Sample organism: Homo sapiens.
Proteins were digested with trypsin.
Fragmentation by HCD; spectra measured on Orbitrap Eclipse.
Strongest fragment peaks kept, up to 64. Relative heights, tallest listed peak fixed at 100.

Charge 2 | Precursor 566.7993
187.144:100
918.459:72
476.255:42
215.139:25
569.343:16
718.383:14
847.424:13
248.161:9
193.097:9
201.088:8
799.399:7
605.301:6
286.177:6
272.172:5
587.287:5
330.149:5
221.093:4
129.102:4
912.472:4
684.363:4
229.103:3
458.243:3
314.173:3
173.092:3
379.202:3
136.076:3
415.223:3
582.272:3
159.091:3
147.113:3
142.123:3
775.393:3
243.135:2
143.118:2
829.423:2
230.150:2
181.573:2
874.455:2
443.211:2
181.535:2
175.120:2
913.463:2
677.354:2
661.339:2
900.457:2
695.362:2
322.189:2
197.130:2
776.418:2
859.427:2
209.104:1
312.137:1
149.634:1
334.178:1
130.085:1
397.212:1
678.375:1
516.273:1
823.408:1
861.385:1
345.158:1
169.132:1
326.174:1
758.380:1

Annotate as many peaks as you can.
{"y1": 147.113, "y2": 248.161, "y3": 379.202, "y4": 476.255, "y5": 605.301, "y6": 718.383, "y7": 847.424, "y8": 918.459, "y9^2+": 516.273, "b2": 215.139, "b3": 286.177, "b4": 415.223, "y1-18": 129.102, "y1-17": 130.085, "y2-18": 230.150, "y4-18": 458.243, "y5-18": 587.287, "y8-18": 900.457, "b2-18": 197.130, "b4-18": 397.212, "a2": 187.144, "internal AE-28": 173.092, "internal AE": 201.088, "internal EL": 243.135, "internal PMT-18": 312.137, "internal IAE": 314.173, "internal PMT": 330.149}

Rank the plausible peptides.
TIAELEPMTK
Estimated probability: 99%

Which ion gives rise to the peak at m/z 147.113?
Ion: y1. m/z: 147.113. Corresponds to the last residue (K), charge 1+.